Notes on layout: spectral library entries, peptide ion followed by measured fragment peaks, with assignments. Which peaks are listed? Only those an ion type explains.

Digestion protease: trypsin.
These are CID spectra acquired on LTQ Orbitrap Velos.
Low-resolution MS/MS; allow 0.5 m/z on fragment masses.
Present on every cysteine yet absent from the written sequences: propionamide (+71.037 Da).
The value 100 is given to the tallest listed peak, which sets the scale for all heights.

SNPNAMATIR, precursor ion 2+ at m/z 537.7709
874.56|5 "y8 M+1"
873.56|22 "y8"
662.44|2 "y6"
615.32|1 "b6"
592.42|1 "y5 M+1"
591.42|6 "y5"
529.07|19 "p-H2O(2+)"
484.28|2 "b5"
467.25|3 "b5-NH3"
460.36|4 "y4"
437.35|100 "y8(2+)"
389.32|2 "y3"
288.25|1 "y2"
281.06|5 "b3-H2O"
202.06|4 "b2"
Match confidence: 99%

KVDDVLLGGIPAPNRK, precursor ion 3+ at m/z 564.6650
1011.61|11 "b10 M+1"
1010.57|27 "b10"
898.53|17 "b9 M+1"
897.54|42 "b9"
782.70|36 "y15(2+)"
733.06|22 "y14(2+)"
686.40|3 "b14-H2O(2+)"
683.42|30 "y6 M+1"
682.41|100 "y6"
675.61|6 "y13(2+)"
670.41|6 "b6"
618.06|6 "y12(2+)"
585.34|5 "y5"
554.37|22 "b11(2+)"
515.31|6 "y4 M+1"
514.32|25 "y4"
455.36|4 "y9(2+)"
449.34|6 "b9(2+)"
420.92|4 "b8(2+)"
341.77|63 "y10(3+) or y6(2+)"
Match confidence: 99%